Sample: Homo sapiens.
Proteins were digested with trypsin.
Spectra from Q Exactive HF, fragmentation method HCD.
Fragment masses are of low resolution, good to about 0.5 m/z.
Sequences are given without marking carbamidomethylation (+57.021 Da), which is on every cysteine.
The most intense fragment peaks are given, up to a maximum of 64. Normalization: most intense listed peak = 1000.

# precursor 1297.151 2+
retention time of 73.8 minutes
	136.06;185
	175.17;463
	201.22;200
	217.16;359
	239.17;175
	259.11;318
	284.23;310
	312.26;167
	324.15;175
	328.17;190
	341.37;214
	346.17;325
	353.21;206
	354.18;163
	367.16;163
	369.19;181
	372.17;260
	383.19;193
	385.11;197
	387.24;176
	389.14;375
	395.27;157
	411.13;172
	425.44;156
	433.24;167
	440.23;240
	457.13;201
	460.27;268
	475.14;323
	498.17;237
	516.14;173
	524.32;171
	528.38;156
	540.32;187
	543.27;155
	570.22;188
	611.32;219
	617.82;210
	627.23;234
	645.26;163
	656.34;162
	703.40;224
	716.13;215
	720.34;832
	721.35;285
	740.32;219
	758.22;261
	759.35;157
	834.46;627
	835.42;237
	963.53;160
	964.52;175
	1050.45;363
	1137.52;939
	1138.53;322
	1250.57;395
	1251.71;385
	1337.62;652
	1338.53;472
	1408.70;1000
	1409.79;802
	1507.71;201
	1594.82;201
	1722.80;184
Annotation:
175.17	y_1 +R
389.14	y_3 +TI
460.27	y_4 +A
720.34	y_6 +PY
834.46	y_7 +N
963.53	y_8 +E
1050.45	y_9 +S
1137.52	y_10 +S
1250.57	y_11 +L
1337.62	y_12 +S
1408.70	y_13 +A
1507.71	y_14 +V
1594.82	y_15 +S
1722.80	y_17 +GA
284.23	b_3 +GLI
758.22	b_7
372.17	y_3-NH3
703.40	y_6-NH3
353.21	b_4-H2O
611.32	b_6-H2O
740.32	b_7-H2O
136.06	Imm-Y
721.35	y_6 iso1
759.35	b_7 iso1
835.42	y_7 iso1
1138.53	y_10 iso1
1251.71	y_11 iso1
1338.53	y_12 iso1
1409.79	y_13 iso1
Likeliest peptide: GLISEEELGASVASLSSENPYATIR
How sure: confident
Chemical formula: C111H181N29O42 | Explained intensity: 61% | Backbone bonds with an ion: 16 of 24 | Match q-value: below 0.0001 | Precursor neutral mass: 2592.287 Da | Order taken from the database: G1-I3, S4-E7, G9-A10, P20-Y21, T23-I24